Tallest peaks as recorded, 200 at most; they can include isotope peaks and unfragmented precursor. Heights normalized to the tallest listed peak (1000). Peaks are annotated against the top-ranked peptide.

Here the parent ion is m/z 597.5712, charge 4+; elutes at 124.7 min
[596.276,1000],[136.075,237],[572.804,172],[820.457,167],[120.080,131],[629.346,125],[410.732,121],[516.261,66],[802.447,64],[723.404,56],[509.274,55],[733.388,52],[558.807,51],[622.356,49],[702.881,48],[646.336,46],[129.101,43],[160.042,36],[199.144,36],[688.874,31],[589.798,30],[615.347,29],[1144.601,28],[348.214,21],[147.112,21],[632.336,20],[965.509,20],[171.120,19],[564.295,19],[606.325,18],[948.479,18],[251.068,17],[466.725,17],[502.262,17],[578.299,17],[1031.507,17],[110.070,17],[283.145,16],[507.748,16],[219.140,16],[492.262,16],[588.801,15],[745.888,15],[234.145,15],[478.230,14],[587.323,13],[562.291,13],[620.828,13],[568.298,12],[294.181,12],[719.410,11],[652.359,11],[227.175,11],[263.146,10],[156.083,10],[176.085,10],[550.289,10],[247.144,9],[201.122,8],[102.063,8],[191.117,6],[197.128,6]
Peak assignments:
- y1, 147.112
- y2, 234.145
- y4, 509.274
- y5, 622.356
- y6, 723.404
- y7, 820.457
- y7^2, 410.732
- y8^2, 492.262
- b4, 478.230
- b5, 606.325
- b8^2, 466.725
- b9, 1031.507
- b9^2, 516.261
- b10, 1144.601
- b10^2, 572.804
- b11^2, 629.346
- b12^2, 702.881
- y1-H2O, 129.101
- y7-H2O, 802.447
- y8-H2O, 965.509
- y12-H2O^2, 719.410
- b9-NH3^2, 507.748
- b10-NH3^2, 564.295
- b11-NH3^2, 620.828
- II internal, 227.175
- imm F, 120.080
- imm Y, 136.075
Peptide candidates:
* KYDAKPNDVIIFYPTLFQSK 99%
Mass error: -0.7 ppm
Intensity explained: 49%
Protein: Protein disulfide-isomerase (HPBE_LOCUS6143, A0A183FHB8)
Residues: 307-326
Taxon: Heligmosomoides polygyrus
Measured neutral mass: 2386.256 Da
Order taken from the database: K1-A4, P6-D8, F17-Q18

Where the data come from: The sample was sourced from Heligmosomoides polygyrus bakeri. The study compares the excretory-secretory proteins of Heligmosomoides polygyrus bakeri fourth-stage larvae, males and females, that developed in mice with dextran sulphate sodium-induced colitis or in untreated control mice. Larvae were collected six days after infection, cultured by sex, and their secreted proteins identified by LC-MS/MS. Conditions of this sample: material: excretory-secretory products; time: L4 stage (6 days post infection). The proteins underwent trypsin digestion. The measurements were made on LTQ Orbitrap Elite.